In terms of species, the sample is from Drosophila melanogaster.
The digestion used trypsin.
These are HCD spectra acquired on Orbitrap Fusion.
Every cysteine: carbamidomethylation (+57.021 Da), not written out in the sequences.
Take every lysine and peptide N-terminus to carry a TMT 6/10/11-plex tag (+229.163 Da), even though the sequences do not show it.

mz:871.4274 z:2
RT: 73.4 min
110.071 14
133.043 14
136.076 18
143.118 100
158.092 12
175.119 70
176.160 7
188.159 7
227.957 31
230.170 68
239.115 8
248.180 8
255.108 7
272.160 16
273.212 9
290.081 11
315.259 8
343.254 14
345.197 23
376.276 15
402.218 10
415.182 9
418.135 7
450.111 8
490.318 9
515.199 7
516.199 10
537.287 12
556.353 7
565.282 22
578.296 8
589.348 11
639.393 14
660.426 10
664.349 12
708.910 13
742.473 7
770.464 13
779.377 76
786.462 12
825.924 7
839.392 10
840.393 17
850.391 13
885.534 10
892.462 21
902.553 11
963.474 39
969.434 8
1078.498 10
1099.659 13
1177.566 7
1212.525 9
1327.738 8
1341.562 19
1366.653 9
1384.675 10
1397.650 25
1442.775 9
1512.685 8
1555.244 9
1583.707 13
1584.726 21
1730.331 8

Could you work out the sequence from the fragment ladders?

Converting the precursor at m/z 871.4274 (2+) to neutral mass gives 1740.840 Da.

The y ladder begins at 19.018 (water plus a proton) and is read from the C-terminus:
y1 175.119: +156.101 = R
y ion 850.391: +675.272 = residues not identified by this step
y ion 963.474: +113.083 = L/I
y ion 1078.498: +115.024 = D
y ion 1177.566: +99.068 = V
y ion 1397.650: +220.084 = tentatively G + Y, order unknown
Subtract the last y ion from the whole peptide (MH+): 344.20 = D with the terminal +229.16

b series, N-terminal residue first, counted from a proton (1.007):
b1 345.197: +344.190 = D with the terminal +229.16
b2 402.218: +57.021 = G
b3 565.282: +163.064 = Y
b4 664.349: +99.067 = V
b5 779.377: +115.028 = D
b6 892.462: +113.085 = L/I
b8 1212.525: +320.063 = maybe C(+57.02) + C(+57.02)
b9 1341.562: +129.037 = E
Step from the last b ion to MH+ less water: 382.27 = residues not identified by this step

Joining the ladders at b 1341.562 and y 175.119: 226.17 = maybe L/I + L/I

Reading, N- to C-terminus: DGYVDL[320.063]E[226.17]R (unresolved stretches are given as masses). Mass does not tell L from I, so L stands for either.

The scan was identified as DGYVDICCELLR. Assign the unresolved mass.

320.063 Da is C[Carbamidomethyl]C[Carbamidomethyl], whose residues add up to 320.061.
226.17 Da is LL, whose residues add up to 226.168.
The peptide's calculated mass is 1740.838 Da.

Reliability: confident, 99%
Matched peaks: Imm-C(cam) 133.043 | Imm-Y 136.076 | y1-NH3 158.092 | y1 175.119 | intact tag 230.170 | b1 345.197 | b2 402.218 | int(CCE) 450.111 | a3 537.287 | b3 565.282 | b4 664.349 | b5 779.377 | y6 850.391 | b6 892.462 | y7 963.474 | y8 1078.498 | y9 1177.566 | b8 1212.525 | b9 1341.562 | y11 1397.650